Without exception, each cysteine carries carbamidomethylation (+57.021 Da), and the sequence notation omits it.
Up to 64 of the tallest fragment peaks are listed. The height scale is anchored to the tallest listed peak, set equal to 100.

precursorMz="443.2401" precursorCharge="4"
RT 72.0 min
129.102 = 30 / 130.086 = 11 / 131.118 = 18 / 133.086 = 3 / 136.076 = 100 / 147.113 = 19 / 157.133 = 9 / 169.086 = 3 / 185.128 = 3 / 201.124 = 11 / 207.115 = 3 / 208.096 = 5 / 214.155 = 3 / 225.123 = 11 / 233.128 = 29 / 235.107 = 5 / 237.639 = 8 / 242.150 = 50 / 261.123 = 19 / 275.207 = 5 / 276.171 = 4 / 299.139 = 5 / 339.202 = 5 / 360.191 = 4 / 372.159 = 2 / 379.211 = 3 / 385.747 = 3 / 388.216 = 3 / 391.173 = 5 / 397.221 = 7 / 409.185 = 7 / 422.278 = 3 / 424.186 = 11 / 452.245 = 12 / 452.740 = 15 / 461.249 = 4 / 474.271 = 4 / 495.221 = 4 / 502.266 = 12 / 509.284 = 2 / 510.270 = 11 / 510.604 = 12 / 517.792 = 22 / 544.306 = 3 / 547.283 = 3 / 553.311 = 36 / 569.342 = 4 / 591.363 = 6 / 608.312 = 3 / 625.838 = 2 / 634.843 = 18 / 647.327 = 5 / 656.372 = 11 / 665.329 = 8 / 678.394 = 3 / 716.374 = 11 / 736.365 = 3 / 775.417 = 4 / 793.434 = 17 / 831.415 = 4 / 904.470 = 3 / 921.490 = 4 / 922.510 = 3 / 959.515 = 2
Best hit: IQPYYALQHSFFKK (0.99)
Mods: none | Elemental formula: C87H124N20O20 | Calculated monoisotopic mass: 1768.9301 Da | Bonds covered: 12 of 13 | Order taken from the database: I1-Q2
Peak annotations:
129.102 = 30 [y1-H2O] / 130.086 = 11 [y1-NH3] / 131.118 = 18 [none] / 133.086 = 3 [none] / 136.076 = 100 [imm. Y] / 147.113 = 19 [y1] / 157.133 = 9 [AL-CO internal] / 169.086 = 3 [none] / 185.128 = 3 [AL internal] / 201.124 = 11 [none] / 207.115 = 3 [YA-CO internal] / 208.096 = 5 [none] / 214.155 = 3 [a2] / 225.123 = 11 [b2-NH3] / 233.128 = 29 [PY-CO internal] / 235.107 = 5 [YA internal] / 237.639 = 8 [none] / 242.150 = 50 [b2] / 261.123 = 19 [PY internal] / 275.207 = 5 [y2] / 276.171 = 4 [FK internal] / 299.139 = 5 [none] / 339.202 = 5 [b3] / 360.191 = 4 [none] / 372.159 = 2 [none] / 379.211 = 3 [LQH internal] / 385.747 = 3 [none] / 388.216 = 3 [y6-H2O²⁺] / 391.173 = 5 [none] / 397.221 = 7 [y6²⁺] / 409.185 = 7 [none] / 422.278 = 3 [y3] / 424.186 = 11 [PYY internal] / 452.245 = 12 [y7-H2O²⁺] / 452.740 = 15 [y7-NH3²⁺] / 461.249 = 4 [y7²⁺] / 474.271 = 4 [a4] / 495.221 = 4 [PYYA internal] / 502.266 = 12 [b4] / 509.284 = 2 [y8-NH3²⁺] / 510.270 = 11 [y12³⁺] / 510.604 = 12 [y12³⁺ M+1] / 517.792 = 22 [y8²⁺] / 544.306 = 3 [y9-H2O²⁺] / 547.283 = 3 [none] / 553.311 = 36 [y9²⁺] / 569.342 = 4 [y4] / 591.363 = 6 [none] / 608.312 = 3 [none] / 625.838 = 2 [y10-H2O²⁺] / 634.843 = 18 [y10²⁺] / 647.327 = 5 [none] / 656.372 = 11 [y5] / 665.329 = 8 [b5] / 678.394 = 3 [none] / 716.374 = 11 [y11²⁺] / 736.365 = 3 [b6] / 775.417 = 4 [y6-H2O] / 793.434 = 17 [y6] / 831.415 = 4 [none] / 904.470 = 3 [y7-NH3] / 921.490 = 4 [y7] / 922.510 = 3 [none] / 959.515 = 2 [none]

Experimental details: This sample is of Homo sapiens origin. Sample details: strain: U2OS; treatment: hydroxyurea; time: 24 h; extract: His10-SUMO-2 conjugate purification (denaturing). Proteins were proteolysed with trypsin. Precursors were fragmented using HCD.